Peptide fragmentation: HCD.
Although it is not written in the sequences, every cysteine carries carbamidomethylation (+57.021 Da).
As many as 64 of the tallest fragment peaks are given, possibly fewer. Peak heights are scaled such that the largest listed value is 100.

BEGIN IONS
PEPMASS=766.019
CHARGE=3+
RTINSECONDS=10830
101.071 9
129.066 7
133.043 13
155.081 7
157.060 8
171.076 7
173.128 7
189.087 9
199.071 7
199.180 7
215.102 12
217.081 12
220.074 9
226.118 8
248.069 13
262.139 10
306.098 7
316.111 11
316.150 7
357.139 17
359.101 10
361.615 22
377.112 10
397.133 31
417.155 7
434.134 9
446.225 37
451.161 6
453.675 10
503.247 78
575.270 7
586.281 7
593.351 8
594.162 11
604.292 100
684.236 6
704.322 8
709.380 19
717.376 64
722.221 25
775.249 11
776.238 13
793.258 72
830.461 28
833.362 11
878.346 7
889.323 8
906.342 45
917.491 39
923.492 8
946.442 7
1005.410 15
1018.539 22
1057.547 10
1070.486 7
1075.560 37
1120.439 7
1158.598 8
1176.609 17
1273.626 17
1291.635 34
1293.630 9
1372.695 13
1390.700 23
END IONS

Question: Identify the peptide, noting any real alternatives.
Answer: {"CSEGCQAIVDTGTSLITGPSDK": "confident, 99%"}

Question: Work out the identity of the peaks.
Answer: {"Q immonium": 101.07, "a1": 133.04, "int(GP)": 155.08, "int(TS-H2O)": 171.08, "int(TS)": 189.09, "int(SE-H2O)": 199.07, "y4-NH3²⁺": 215.10, "int(SE)": 217.08, "a2": 220.07, "b2": 248.07, "y2": 262.14, "int(VDT)": 316.15, "int(GPSD)": 357.14, "b3-H2O": 359.10, "b3": 377.11, "int(GCQA)": 417.16, "b4": 434.13, "y4": 446.23, "y5": 503.25, "y6-H2O": 586.28, "b5": 594.16, "y6": 604.29, "y7": 717.38, "b6": 722.22, "b7-H2O": 775.25, "b7-NH3": 776.24, "b7": 793.26, "y8": 830.46, "a8": 878.35, "b8-NH3": 889.32, "b8": 906.34, "y9": 917.49, "b9": 1005.41, "y10": 1018.54, "y11-H2O": 1057.55, "y11": 1075.56, "b10": 1120.44, "y12-H2O": 1158.60, "y12": 1176.61, "y13-H2O": 1273.63, "y13": 1291.64, "y14-H2O": 1372.70, "y14": 1390.70}

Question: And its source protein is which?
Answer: Cathepsin E (CTSE, P14091), residues 272 to 293.